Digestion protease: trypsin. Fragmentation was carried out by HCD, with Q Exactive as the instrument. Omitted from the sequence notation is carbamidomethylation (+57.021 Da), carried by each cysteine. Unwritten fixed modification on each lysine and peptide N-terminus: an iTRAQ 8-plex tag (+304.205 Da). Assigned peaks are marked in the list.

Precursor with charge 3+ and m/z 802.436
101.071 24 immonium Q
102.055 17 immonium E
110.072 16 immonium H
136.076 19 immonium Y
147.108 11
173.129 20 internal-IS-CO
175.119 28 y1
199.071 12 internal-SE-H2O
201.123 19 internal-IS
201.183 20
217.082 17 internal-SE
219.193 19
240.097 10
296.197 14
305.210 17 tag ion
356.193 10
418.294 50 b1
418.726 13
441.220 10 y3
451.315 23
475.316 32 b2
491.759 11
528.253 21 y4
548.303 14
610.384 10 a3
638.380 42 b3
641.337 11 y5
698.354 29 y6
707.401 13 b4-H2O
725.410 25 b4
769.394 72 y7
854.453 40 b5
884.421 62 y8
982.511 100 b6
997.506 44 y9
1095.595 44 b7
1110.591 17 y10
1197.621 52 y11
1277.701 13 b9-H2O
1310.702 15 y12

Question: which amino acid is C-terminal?
Arginine [R].

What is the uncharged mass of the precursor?
That works out to 2404.286 Da: (m/z − 1.00728) × 3.

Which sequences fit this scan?
LGYSEQLISLLDAGLSHER (99%)

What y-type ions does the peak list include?
y1, y3, y4, y5, y6, y7, y8, y9, y10, y11 and y12.

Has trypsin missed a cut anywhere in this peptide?
The peptide contains none.

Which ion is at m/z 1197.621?
m/z 1197.621, ion y11, the last 11 residues (SLLDAGLSHER), charge 1+.